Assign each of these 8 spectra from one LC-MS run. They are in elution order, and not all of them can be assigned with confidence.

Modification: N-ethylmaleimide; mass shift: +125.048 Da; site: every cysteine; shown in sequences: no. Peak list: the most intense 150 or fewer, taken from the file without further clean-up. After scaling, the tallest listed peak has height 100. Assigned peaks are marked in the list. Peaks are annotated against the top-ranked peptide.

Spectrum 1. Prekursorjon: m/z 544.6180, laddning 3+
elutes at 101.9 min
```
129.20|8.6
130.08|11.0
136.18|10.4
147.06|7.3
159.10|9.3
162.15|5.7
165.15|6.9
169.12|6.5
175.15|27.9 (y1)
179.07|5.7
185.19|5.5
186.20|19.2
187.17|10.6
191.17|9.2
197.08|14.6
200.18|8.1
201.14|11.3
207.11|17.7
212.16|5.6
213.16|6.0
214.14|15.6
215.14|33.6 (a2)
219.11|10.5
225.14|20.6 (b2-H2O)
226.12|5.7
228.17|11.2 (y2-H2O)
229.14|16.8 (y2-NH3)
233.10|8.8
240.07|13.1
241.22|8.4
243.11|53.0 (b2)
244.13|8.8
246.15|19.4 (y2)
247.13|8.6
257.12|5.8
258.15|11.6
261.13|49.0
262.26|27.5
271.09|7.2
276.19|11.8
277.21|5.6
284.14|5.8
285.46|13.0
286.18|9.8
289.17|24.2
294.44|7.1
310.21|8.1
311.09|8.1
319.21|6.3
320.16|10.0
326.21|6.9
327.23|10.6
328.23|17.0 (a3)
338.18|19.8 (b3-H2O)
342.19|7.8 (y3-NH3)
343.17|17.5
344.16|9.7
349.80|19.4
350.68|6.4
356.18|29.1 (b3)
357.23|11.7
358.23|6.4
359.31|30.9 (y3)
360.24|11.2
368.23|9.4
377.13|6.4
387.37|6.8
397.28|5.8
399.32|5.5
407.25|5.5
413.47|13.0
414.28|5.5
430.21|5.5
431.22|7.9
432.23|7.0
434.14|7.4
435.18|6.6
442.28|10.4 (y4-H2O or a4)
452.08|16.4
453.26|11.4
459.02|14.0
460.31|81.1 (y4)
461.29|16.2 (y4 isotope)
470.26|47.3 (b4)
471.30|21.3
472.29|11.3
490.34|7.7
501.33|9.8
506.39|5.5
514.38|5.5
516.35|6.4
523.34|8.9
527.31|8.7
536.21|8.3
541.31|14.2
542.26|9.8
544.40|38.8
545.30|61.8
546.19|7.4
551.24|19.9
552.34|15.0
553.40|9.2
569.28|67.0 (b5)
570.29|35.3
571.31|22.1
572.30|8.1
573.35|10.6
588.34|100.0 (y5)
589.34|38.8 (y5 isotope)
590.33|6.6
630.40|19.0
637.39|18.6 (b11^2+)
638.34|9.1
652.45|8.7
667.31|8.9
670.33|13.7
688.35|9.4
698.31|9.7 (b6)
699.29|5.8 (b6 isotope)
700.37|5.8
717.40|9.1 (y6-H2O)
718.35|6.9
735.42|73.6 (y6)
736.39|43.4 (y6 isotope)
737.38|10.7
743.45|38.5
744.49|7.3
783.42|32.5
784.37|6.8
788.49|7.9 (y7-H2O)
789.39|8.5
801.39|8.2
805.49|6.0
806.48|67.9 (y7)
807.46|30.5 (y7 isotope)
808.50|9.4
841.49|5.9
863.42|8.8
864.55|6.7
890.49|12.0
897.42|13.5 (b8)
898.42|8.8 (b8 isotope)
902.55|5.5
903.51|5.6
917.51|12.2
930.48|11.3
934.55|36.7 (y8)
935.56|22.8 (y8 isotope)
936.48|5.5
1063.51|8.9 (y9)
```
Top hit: [Acetyl]-EAINVEQAFQTIAR (65%)

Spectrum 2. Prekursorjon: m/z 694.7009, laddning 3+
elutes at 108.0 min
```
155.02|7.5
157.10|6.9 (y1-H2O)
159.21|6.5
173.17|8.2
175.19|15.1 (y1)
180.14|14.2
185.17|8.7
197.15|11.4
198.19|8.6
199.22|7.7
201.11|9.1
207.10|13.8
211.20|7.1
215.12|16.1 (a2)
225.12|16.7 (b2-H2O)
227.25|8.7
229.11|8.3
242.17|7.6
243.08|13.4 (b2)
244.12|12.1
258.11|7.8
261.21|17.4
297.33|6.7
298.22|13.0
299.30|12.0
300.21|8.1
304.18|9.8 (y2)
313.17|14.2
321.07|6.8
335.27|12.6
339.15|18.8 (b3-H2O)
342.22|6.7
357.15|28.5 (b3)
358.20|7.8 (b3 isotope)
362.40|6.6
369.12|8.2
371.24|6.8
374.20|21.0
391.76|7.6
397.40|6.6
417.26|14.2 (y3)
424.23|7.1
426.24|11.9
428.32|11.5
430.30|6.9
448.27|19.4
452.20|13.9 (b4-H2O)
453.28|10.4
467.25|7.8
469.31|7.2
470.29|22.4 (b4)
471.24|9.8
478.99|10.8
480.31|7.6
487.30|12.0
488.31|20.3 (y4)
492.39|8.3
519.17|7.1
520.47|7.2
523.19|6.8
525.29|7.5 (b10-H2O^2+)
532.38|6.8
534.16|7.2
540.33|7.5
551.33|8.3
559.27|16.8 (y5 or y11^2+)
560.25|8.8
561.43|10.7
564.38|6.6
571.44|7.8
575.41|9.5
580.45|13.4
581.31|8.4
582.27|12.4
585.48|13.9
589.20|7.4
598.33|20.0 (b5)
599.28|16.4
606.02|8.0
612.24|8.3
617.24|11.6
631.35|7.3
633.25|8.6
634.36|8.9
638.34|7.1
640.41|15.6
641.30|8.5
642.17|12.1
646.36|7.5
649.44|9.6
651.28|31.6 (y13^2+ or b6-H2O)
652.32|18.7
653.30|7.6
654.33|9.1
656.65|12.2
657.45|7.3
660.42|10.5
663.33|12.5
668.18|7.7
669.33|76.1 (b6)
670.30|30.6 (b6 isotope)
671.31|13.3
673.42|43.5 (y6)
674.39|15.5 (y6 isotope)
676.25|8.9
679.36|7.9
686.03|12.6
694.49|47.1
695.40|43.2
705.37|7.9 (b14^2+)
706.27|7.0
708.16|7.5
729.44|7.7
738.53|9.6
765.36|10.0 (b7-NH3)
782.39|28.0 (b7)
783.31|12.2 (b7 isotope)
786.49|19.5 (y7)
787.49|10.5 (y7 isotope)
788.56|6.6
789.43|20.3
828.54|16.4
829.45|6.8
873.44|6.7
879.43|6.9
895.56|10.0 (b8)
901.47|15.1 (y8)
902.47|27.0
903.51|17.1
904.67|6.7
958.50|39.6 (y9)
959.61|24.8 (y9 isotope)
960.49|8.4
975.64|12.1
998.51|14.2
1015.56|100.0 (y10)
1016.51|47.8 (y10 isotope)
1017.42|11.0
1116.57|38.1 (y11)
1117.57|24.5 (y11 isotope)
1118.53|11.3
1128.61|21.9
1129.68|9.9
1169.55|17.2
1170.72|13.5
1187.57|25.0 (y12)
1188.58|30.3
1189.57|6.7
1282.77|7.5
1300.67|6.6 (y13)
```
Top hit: [Acetyl]-EANLQALIATGGDINAAIER (60%)

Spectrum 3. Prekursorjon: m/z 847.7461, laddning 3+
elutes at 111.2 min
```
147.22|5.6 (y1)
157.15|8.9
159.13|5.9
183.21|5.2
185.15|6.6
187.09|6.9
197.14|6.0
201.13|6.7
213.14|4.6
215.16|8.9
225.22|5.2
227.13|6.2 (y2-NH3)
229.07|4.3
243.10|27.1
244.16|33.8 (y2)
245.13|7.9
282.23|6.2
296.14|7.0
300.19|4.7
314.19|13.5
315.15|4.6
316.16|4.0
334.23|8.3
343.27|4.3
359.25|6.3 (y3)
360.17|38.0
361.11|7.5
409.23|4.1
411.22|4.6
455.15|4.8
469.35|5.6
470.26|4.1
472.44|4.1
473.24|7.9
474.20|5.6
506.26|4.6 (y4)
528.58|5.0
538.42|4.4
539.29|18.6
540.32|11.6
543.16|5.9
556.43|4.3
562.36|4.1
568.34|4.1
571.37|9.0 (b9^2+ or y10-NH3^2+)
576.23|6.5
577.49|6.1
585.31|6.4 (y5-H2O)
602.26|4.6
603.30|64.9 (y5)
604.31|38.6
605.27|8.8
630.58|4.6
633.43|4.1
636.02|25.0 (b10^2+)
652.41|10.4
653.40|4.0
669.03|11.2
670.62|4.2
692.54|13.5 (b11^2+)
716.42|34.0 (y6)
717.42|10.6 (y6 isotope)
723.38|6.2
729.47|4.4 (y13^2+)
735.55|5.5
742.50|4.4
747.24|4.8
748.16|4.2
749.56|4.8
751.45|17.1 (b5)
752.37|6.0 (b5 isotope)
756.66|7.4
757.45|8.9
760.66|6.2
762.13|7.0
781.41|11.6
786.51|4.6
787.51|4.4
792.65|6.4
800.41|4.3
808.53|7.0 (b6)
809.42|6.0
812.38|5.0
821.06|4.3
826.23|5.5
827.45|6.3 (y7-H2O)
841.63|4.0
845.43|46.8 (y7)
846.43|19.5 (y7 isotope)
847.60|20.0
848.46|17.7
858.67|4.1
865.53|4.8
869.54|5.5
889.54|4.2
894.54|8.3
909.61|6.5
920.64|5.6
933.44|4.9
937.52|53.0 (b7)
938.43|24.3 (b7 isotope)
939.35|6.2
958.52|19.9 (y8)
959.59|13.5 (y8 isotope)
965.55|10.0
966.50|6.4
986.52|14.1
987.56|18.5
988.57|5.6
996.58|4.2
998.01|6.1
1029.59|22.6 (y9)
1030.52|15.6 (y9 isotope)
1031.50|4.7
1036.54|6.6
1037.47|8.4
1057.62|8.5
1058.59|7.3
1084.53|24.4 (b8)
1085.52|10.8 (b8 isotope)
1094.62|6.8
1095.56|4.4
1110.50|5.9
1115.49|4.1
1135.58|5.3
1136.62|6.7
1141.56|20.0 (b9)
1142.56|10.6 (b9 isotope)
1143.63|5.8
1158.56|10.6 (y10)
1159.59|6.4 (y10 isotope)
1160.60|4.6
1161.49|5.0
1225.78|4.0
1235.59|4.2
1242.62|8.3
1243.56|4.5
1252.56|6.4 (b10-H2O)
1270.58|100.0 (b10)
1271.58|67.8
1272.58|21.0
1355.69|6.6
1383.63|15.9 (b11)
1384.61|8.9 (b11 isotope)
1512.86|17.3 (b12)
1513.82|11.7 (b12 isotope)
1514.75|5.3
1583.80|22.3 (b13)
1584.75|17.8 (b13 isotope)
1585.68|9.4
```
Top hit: [Acetyl]-IREYFGEFGEIEAIELPM[Oxidation]DPK (55%)

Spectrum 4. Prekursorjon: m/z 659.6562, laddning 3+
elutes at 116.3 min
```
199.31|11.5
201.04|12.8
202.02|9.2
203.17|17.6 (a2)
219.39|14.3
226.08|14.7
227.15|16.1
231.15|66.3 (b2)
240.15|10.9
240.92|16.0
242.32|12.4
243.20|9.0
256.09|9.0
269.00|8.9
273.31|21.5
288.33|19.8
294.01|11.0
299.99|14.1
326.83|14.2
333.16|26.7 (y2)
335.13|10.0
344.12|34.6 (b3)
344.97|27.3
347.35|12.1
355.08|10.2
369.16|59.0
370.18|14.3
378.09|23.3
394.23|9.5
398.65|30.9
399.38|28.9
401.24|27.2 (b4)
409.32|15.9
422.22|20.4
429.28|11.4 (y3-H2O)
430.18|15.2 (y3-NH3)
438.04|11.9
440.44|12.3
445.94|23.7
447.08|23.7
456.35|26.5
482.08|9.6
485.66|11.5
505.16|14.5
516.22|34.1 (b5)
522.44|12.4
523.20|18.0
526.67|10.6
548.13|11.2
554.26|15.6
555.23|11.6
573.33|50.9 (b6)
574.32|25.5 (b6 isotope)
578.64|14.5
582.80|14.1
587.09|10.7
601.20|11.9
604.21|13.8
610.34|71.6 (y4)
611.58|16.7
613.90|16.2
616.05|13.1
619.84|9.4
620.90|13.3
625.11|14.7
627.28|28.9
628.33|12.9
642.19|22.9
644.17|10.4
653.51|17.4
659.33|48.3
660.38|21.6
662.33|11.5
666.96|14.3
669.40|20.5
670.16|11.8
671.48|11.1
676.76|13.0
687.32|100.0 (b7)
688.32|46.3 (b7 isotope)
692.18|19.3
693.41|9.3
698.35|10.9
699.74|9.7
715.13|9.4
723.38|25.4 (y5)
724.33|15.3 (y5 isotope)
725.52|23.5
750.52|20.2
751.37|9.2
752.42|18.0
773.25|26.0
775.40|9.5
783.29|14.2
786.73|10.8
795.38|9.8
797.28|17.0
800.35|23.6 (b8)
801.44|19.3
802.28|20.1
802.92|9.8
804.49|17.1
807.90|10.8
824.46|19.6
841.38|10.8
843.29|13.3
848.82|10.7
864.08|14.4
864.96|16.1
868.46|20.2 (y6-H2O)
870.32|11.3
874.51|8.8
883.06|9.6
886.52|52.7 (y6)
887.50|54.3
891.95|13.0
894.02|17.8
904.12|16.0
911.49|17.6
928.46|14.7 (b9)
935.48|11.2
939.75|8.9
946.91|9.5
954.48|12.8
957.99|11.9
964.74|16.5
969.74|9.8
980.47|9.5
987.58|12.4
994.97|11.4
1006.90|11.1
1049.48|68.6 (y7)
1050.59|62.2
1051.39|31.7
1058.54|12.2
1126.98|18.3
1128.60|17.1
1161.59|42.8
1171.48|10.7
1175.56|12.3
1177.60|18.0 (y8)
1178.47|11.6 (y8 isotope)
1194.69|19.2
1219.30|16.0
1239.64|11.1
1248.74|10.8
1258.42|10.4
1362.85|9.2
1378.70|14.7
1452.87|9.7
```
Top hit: [Delta:H(2)C(2)]-FGIGDGNLQYYLYNWK (90%)
Mass error: -0.0 ppm; Bond coverage: 12 of 15

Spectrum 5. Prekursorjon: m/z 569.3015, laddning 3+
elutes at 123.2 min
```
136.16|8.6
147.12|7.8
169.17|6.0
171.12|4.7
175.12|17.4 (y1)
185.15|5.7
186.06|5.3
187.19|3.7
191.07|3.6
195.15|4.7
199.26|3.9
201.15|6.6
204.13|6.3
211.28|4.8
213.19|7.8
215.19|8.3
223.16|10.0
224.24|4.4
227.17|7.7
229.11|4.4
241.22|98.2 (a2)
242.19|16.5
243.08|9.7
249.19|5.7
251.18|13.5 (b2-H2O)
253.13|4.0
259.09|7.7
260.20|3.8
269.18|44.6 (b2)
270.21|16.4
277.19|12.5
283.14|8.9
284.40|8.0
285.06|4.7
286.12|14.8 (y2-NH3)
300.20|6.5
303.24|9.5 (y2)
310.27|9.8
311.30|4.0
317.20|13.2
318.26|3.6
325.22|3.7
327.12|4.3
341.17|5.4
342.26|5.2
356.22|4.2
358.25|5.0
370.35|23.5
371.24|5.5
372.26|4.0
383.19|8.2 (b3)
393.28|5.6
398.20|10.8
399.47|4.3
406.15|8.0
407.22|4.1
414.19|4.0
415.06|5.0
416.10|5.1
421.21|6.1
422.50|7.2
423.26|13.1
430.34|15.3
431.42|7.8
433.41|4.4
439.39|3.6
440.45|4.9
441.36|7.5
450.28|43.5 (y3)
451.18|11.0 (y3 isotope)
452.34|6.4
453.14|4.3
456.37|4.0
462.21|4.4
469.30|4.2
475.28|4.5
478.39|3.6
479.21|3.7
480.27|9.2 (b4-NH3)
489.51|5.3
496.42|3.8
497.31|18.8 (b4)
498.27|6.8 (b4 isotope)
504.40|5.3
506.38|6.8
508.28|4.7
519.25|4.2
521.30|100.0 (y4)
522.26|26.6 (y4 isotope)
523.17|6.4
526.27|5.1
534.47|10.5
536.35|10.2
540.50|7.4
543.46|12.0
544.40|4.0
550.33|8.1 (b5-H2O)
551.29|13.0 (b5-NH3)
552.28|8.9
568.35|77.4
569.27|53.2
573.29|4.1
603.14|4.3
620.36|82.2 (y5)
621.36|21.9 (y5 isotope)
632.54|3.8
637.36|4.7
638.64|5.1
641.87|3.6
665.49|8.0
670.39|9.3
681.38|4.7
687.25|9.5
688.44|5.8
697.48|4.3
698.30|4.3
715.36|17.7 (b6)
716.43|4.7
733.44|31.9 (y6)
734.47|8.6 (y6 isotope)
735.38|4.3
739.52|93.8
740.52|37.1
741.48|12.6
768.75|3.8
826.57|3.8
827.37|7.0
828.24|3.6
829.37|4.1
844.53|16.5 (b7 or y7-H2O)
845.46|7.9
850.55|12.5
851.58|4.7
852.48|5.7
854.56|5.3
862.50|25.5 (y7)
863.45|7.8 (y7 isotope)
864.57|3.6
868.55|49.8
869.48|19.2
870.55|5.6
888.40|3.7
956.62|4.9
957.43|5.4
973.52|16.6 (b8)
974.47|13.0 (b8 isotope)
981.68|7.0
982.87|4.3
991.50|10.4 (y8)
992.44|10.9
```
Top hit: [Acetyl]-LLNNAFEELVAFQR (40%)

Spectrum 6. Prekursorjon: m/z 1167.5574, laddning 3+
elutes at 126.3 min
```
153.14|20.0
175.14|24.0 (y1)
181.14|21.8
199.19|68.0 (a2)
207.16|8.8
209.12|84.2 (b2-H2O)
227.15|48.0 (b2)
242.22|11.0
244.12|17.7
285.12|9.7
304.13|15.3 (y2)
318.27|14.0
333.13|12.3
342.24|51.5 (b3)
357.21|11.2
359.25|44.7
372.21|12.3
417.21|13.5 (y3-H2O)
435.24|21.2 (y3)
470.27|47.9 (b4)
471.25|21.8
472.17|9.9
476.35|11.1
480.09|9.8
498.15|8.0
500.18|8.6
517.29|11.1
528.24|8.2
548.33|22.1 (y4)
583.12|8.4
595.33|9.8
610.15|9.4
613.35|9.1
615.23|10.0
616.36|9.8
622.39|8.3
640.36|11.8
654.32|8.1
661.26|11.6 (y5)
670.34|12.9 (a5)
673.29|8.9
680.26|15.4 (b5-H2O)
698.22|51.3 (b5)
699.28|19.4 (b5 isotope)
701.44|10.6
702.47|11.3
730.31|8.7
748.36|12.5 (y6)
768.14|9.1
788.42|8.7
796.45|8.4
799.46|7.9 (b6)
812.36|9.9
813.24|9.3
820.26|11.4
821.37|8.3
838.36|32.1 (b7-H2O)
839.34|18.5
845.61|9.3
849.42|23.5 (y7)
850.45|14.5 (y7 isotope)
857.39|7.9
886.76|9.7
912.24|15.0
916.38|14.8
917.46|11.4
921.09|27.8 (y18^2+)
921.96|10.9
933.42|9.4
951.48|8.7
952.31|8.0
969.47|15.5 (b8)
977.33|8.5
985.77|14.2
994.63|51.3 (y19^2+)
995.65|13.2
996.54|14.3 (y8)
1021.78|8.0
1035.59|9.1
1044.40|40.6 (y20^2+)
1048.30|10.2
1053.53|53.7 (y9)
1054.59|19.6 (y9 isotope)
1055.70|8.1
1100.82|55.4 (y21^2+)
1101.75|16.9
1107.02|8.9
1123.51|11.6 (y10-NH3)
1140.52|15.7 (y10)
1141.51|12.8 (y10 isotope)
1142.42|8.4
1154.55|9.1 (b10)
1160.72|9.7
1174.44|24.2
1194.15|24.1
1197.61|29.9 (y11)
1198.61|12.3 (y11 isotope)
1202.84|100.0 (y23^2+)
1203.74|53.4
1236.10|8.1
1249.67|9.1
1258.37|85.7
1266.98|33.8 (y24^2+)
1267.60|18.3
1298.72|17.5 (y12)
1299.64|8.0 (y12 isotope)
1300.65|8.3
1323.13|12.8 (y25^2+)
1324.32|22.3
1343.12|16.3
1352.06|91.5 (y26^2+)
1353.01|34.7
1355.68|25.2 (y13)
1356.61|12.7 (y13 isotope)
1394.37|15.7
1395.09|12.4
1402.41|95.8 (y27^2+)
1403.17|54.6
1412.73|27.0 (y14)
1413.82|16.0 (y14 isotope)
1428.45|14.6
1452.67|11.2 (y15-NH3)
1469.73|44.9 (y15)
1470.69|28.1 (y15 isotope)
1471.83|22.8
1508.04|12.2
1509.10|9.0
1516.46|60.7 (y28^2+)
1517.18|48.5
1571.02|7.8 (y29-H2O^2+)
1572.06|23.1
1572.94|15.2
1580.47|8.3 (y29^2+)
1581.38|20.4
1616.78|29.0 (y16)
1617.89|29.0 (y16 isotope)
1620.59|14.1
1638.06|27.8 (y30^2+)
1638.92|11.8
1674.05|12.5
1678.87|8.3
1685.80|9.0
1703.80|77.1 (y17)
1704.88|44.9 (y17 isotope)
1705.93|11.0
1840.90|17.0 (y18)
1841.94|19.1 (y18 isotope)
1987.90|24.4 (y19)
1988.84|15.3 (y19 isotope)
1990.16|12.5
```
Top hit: [Acetyl]-LADQCTGLQGFLVFHSFGGGTGSGFTSLLMER (60%)

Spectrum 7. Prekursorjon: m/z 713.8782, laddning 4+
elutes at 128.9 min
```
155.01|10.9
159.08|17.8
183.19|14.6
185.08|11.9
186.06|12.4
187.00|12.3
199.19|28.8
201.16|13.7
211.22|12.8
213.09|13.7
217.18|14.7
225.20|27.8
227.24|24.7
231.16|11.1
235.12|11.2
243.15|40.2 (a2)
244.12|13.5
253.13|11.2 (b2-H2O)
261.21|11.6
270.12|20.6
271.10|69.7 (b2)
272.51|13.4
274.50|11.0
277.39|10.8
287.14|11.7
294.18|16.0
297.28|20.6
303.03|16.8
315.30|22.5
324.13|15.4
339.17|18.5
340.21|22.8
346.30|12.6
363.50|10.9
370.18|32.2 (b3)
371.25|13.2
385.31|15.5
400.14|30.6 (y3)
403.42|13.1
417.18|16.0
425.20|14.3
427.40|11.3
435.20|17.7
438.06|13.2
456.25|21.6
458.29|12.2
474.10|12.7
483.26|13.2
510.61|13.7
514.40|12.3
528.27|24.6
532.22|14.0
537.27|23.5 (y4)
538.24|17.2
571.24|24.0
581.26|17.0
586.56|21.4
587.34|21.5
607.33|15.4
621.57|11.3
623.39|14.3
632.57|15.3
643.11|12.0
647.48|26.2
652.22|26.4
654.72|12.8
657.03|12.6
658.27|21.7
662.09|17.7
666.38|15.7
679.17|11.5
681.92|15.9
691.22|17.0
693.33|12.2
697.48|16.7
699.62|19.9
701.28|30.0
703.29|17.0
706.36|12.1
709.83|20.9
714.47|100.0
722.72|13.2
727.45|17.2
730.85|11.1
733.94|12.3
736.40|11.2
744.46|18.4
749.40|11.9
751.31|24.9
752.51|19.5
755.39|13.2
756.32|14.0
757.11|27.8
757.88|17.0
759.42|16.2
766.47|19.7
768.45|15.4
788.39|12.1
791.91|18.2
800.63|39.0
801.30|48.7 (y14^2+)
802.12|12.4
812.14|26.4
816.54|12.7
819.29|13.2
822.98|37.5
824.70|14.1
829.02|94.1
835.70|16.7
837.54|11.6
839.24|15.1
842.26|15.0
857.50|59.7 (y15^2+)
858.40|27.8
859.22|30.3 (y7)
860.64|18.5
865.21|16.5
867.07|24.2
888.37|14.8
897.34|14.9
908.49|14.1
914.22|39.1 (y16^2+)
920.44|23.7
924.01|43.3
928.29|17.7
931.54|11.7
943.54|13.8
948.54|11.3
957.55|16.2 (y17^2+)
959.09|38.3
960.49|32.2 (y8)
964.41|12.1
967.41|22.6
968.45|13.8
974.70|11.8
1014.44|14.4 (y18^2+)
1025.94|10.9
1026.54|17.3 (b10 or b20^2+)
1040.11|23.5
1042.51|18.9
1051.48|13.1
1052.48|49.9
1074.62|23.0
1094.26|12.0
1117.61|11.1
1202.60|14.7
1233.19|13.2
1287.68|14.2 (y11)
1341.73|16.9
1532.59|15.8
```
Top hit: [Acetyl]-EVVPGDSVNSLLSILDVITGHQHPQR (85%)
Mass error: +0.3 ppm; Bond coverage: 12 of 25

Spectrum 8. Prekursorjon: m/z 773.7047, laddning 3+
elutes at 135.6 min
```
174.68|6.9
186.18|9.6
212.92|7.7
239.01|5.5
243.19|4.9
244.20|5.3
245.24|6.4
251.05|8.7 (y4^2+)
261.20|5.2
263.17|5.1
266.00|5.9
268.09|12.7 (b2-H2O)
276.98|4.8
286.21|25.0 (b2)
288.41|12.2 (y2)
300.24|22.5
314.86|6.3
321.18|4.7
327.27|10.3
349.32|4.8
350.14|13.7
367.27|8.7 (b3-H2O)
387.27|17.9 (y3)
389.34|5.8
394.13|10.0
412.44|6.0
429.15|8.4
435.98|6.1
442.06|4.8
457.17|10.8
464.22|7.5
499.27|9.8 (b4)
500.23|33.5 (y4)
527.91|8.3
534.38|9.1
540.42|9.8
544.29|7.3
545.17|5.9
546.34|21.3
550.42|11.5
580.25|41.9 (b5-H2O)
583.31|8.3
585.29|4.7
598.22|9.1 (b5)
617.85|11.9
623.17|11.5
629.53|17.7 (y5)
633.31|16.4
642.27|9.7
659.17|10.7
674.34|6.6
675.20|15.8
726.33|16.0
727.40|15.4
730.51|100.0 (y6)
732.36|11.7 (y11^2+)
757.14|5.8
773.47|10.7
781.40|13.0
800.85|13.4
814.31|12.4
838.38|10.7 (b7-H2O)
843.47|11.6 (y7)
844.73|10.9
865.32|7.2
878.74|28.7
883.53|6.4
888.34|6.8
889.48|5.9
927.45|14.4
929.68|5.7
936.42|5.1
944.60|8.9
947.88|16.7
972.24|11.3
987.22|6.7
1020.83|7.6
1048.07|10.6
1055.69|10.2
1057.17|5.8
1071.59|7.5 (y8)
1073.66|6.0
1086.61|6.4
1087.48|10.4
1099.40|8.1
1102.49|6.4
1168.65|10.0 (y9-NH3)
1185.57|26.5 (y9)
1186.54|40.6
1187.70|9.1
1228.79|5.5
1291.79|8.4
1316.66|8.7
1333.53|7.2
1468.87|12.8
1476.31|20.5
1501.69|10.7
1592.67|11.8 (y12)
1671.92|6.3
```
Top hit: [Acetyl]-ENVNVEEMFNCITELVLR (80%)

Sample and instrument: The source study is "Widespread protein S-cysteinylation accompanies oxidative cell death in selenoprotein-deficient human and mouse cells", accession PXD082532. Organisms in this study: Homo sapiens and Mus musculus. Digestion was done with trypsin. MS2 spectra: HCD, acquired on Orbitrap Fusion Lumos. Expect fragment mass errors of up to 0.5 m/z.